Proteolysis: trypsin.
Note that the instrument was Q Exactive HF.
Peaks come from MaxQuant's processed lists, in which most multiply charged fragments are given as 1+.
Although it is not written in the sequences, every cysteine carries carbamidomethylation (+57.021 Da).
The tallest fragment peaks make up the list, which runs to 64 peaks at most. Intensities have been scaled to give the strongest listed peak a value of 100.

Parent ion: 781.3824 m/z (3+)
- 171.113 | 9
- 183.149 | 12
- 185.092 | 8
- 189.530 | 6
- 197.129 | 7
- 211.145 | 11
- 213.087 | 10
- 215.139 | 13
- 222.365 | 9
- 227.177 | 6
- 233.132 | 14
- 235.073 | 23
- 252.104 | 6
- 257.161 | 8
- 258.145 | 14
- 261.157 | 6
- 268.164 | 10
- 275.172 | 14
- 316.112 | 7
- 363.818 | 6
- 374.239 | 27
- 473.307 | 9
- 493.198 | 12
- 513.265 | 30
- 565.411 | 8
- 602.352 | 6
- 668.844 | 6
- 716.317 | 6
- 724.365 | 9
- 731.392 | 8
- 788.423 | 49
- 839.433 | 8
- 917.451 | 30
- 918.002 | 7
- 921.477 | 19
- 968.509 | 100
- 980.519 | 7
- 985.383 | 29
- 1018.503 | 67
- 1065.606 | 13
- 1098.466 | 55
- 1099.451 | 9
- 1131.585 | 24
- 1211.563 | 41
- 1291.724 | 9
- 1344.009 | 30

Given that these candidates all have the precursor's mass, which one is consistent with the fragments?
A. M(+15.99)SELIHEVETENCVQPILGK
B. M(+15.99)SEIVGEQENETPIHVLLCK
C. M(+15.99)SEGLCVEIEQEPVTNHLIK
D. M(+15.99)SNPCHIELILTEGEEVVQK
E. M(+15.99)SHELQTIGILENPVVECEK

Select D (M(+15.99)SNPCHIELILTEGEEVVQK).

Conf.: 99%
Matched peaks: 1018.503 is y9, 1098.466 is b9, 788.423 is y7, 1211.563 is b10, 917.451 is y8, 985.383 is b8, 374.239 is y3, 1131.585 is y10, 235.073 is b2, 258.145 is y2-NH3, 275.172 is y2, 215.139 is LT internal, 493.198 is b8^2+, 473.307 is y4, 257.161 is y2-H2O, 731.392 is y6, 197.129 is LT-H2O internal, 316.112 is EGE internal, 602.352 is y5, 227.177 is LI internal